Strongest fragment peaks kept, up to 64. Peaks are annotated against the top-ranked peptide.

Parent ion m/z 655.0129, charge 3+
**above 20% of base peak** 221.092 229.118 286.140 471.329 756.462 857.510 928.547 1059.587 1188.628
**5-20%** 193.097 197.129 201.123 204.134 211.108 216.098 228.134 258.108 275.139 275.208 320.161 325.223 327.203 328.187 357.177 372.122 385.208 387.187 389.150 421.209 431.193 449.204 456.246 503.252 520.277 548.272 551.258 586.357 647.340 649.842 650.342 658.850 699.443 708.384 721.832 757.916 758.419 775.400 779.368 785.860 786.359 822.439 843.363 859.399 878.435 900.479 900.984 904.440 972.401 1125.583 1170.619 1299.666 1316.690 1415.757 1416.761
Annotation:
193.097: a2
197.129: internal PV
201.123: internal VE-CO
211.108: internal VE-H2O
221.092: b2
228.134: internal VQ
229.118: internal VE
258.108: internal QE
275.208: y2
286.140: internal GVE
320.161: b3
325.223: internal PVK
327.203: internal VVQ
328.187: internal VEV
357.177: internal VQE
385.208: internal GVEV
387.187: internal TGID
389.150: internal QEM
421.209: a4
431.193: b4-H2O
449.204: b4
456.246: internal EVVQ
471.329: y4
520.277: a5
548.272: b5
586.357: y5
647.340: b6
649.842: y12-H2O++
650.342: y12-H2O++ M+1
658.850: y12++
699.443: y6
708.384: y13++
756.462: y7
757.916: y14++
758.419: y14++ M+1
775.400: b7
822.439: y15++
857.510: y8
900.479: y17++
900.984: y17++ M+1
904.440: b8
928.547: y9
1059.587: y10
1170.619: y11-H2O
1188.628: y11
1299.666: y12-NH3
1316.690: y12
1415.757: y13
1416.761: y13 M+1
Ranking:
  YGVEVVQEMATGIDPVKK [99%]
Monoisotopic mass: 1962.0132 Da | Mass error: +1.9 ppm | Intensity explained: 86% | Cleavages seen: 15 of 17 | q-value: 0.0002 | Source protein: Sulfide dehydrogenase, flavoprotein subunit (fccB-1, Q8KDN1) | Position in protein: 103-120 | Species: Chlorobaculum tepidum | Stretches of unproven order: P15-V16

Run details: Material from Chlorobaculum tepidum TLS was analysed. Conditions of this sample: material: extracellular sulfur globules; time: 40 hours post incubation. Protease: trypsin. How were the ions fragmented? By HCD.